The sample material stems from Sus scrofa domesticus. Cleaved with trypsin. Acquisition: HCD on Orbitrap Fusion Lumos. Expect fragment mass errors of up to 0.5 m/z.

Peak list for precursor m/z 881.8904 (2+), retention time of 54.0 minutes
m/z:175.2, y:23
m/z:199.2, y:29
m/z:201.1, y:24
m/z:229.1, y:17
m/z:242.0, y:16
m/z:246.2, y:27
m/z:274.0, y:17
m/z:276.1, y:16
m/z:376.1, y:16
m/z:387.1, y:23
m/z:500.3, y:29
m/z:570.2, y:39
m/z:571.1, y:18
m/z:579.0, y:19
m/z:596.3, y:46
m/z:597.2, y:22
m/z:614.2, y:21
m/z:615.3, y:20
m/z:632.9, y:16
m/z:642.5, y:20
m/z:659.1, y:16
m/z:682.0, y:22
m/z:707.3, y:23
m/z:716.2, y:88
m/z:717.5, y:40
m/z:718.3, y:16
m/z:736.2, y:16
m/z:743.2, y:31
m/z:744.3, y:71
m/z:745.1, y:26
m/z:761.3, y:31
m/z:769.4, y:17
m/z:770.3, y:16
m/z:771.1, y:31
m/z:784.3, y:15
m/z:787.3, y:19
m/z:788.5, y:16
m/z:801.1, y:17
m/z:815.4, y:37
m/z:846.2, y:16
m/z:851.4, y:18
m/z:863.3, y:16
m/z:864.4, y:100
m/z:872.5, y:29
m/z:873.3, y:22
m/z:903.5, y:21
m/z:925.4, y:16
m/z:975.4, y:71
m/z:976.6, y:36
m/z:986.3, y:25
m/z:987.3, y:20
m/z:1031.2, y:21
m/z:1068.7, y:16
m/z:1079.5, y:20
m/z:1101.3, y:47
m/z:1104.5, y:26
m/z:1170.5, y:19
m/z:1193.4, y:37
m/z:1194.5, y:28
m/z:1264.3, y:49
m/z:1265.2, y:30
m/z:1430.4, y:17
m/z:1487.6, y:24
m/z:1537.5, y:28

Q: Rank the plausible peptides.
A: DC(+57.02)GPDNEC(+57.02)VTDLVLR (confident)

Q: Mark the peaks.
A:
175.2 y1
276.1 b2
387.1 y3
500.3 y4
615.3 y5
659.1 b6
716.2 y6
744.3 y13²⁺
815.4 y7
975.4 y8
1104.5 y9
1487.6 y13

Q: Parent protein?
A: Integrin subunit alpha 10 (ITGA10, A0A8D1IP64), residues 973 to 987 (shared; other genes: 12).

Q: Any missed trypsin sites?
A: The peptide contains none.